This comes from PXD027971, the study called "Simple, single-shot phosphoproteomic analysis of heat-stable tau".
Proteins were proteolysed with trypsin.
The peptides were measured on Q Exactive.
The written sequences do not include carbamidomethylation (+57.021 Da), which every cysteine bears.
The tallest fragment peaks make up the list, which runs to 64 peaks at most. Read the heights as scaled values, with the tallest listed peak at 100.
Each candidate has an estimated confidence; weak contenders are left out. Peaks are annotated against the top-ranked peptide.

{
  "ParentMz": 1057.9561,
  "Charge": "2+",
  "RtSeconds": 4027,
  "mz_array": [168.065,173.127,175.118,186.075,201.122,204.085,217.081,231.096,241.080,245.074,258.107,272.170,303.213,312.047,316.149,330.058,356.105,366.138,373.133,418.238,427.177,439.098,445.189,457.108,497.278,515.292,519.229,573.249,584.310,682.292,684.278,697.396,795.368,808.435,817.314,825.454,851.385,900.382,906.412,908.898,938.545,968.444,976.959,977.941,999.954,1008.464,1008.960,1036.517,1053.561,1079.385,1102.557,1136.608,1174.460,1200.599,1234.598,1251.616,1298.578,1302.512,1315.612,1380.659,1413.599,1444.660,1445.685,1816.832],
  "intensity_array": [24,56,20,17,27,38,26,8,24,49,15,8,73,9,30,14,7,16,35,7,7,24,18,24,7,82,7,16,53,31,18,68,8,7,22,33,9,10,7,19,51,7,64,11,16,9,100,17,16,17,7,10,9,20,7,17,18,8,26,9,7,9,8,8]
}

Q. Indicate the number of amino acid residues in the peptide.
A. Its length is 17 residues.

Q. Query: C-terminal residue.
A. Lysine, K.

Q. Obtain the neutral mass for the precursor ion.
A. 2113.898 Da, calculated as (m/z − 1.00728) × 2.

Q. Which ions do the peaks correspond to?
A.
| m/z | ion |
|---|---|
| 303.21 | y2 +RK |
| 418.24 | y3 +D |
| 515.29 | y4 +P |
| 682.29 | y5 +S(ph) |
| 795.37 | y6 +I |
| 1036.52 | y8 +LQ |
| 1298.58 | y10 +M(ox)D |
| 1413.60 | y11 +D |
| 900.38 | y14²⁺ +EQE |
| 201.12 | b2 +TV |
| 316.15 | b3 +D |
| 445.19 | b4 +E |
| 573.25 | b5 +Q |
| 817.31 | b7 +ED |
| 1079.39 | b9 +M(ox)D |
| 497.28 | y4-H2O |
| 584.31 | y5-H3PO4 |
| 697.40 | y6-H3PO4 |
| 825.45 | y7-H3PO4 |
| 906.41 | y7-NH3 |
| 938.55 | y8-H3PO4 |
| 1053.56 | y9-H3PO4 |
| 1200.60 | y10-H3PO4 |
| 1315.61 | y11-H3PO4 |
| 1444.66 | y12-H3PO4 |
| 851.39 | y14-H3PO4²⁺ |
| 908.90 | y15-H3PO4²⁺ |
| 427.18 | b4-H2O |
| 684.28 | b6-H2O |
| 1174.46 | b10-H2O |
| 1302.51 | b11-H2O |
| 173.13 | a2 |
| 1008.96 | p-H3PO4²⁺ |
| 217.08 | int DE-CO |
| 245.07 | int DE |
| 258.11 | int EQ |
| 373.13 | int DEQ |

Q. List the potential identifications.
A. TVDEQEDM(ox)DLQIS(ph)PDRK [near certain]

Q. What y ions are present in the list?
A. y2, y3, y4, y5, y6, y8, y10, y11 and y14.

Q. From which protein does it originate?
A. Ankyrin 2 (Ank2, F1M5N3, Rattus norvegicus), residues 2080 to 2096 (other genes whose proteins hold it: 1).